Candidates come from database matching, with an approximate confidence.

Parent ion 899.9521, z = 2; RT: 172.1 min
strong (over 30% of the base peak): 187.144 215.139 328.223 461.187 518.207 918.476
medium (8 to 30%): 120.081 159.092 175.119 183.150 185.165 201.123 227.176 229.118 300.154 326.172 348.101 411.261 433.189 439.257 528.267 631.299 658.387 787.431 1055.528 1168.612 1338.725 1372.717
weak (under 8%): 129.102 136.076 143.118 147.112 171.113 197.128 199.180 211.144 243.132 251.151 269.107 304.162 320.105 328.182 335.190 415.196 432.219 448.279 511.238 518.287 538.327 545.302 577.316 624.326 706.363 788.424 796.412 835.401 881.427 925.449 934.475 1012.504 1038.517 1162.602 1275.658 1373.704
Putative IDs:
#1 C(pyrocam)GFLGLLHMEIIQER (prob. 70%)
Fragment annotation: 175.119 (y(1) +R), 304.162 (y(2) +E), 432.219 (y(3) +Q), 545.302 (y(4) +I), 658.387 (y(5) +I), 787.431 (y(6) +E), 918.476 (y(7) +M), 1055.528 (y(8) +H), 528.267 (y(8)++), 1168.612 (y(9) +L), 1338.725 (y(11) +GL), 348.101 (b(3) +C(pyrocam)GF), 461.187 (b(4) +L), 518.207 (b(5) +G), 631.299 (b(6) +L), 881.427 (b(8) +LH), 415.196 (y(3)-NH3), 320.105 (a(3)), 433.189 (a(4)), 120.081 (Imm-F)

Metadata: The study covers Candida albicans and Proteus mirabilis HI4320. Sample details: strain: HI4320; medium: KBM cell culture medium; treatment: none (unconditioned medium); time: 5 h. The peptides result from digestion with trypsin. The instrument used was Q Exactive HF.